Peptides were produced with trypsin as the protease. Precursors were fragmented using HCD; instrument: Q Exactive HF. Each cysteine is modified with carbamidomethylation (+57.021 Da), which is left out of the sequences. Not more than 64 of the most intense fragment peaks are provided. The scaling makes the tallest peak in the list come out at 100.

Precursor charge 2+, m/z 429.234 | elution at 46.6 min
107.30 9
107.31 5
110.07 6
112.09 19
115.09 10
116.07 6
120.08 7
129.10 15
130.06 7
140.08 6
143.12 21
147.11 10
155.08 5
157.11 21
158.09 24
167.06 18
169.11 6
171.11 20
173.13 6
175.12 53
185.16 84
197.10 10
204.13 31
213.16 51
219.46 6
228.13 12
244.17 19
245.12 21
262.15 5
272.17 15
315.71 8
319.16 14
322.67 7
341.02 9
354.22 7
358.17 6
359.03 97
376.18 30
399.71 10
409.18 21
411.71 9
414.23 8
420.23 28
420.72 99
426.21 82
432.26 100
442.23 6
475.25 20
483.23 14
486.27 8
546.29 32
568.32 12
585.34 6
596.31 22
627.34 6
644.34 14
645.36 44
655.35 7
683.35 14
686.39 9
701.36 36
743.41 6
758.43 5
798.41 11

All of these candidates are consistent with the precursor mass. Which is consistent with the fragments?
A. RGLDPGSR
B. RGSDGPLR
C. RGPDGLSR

Candidate C: RGPDGLSR. Matched b and y ions stand at 7 for A, 5 for B and 10 for C.

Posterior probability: 99%
Peak assignments: R-NH3 immonium 112.09, internal-GL-CO 143.12, internal-GP 155.08, y1-H2O 157.11, y1-NH3 158.09, internal-GL 171.11, y1 175.12, b2-NH3 197.10, y2-NH3 245.12, y2 262.15, y6²⁺ 322.67, b4-NH3 409.18, prec-H2O²⁺ 420.23, prec-NH3²⁺ 420.72, b4 426.21, y4 432.26, b5 483.23, a6 568.32, b6 596.31, y6 644.34, a7 655.35, b7 683.35, y7 701.36